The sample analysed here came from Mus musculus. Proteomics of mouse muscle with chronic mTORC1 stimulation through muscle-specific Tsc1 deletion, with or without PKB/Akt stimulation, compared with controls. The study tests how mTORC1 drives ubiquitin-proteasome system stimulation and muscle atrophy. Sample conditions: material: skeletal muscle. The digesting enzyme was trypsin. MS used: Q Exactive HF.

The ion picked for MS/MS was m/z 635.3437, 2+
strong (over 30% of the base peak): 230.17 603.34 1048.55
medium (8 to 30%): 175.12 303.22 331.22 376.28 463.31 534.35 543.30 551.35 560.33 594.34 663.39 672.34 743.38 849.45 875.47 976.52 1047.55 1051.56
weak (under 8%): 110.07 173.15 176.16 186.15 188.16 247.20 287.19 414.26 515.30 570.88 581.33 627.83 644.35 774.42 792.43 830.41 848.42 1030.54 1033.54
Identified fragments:
  376.28 y1 +K(+229.16)
  463.31 y2 +S
  534.35 y3 +A
  663.39 y4 +E
  792.43 y5 +E
  331.22 b1 +(+229.16)-T
  774.42 y5-H2O
  875.47 y6-CH4SO
  414.26 b2-CH4SO
  543.30 b3-CH4SO
  672.34 b4-CH4SO
  743.38 b5-CH4SO
  830.41 b6-CH4SO
  303.22 a1
  603.34 parent-CH4SO^2
  230.17 intact tag
Best candidate: (+229.16)-TM(+15.99)EEASK(+229.16)
Confidence: 99%
Next best: nothing close
Molecular formula: C47[13C]8H94N10[15N]2O19S; Calculated monoisotopic mass: 1268.6688 Da; Share of listed intensity explained: 57%; Bond coverage: 6 of 6; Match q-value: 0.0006; From protein: Glycylpeptide N-tetradecanoyltransferase 1 (Nmt1, O70310); Stretches of unproven order: none